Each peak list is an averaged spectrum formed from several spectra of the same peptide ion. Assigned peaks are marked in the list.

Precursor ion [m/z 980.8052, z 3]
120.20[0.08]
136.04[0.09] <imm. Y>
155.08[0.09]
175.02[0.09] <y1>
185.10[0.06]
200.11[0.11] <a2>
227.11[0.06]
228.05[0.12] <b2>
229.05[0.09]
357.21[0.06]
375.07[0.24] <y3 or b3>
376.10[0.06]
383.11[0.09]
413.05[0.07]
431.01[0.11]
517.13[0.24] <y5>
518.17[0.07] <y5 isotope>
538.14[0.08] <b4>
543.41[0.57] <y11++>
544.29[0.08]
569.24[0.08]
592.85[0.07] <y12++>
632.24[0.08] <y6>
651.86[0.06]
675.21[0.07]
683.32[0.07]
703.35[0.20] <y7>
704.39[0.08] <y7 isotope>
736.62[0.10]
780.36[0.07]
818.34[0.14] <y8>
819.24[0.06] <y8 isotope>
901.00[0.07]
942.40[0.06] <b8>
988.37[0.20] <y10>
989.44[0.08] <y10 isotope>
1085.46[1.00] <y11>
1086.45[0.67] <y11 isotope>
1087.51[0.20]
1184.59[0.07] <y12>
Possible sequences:
  NLFYLGAYQAAIN(deam)NSDVPGLDADAAAER (very low)
  NLFYLGAYQAAINN(deam)SDVPGLDADAAAER (very low)
  N(deam)LFYLGAYQAAINNSDVPGLDADAAAER (very low)
  NLFYLGAYQ(deam)AAINNSDVPGLDADAAAER (very low)
The peaks do not settle the modification site.

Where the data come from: Sampled organism(s): Zea mays. The method of fragmentation was HCD. The fragment scans are low resolution (about ±0.5 m/z).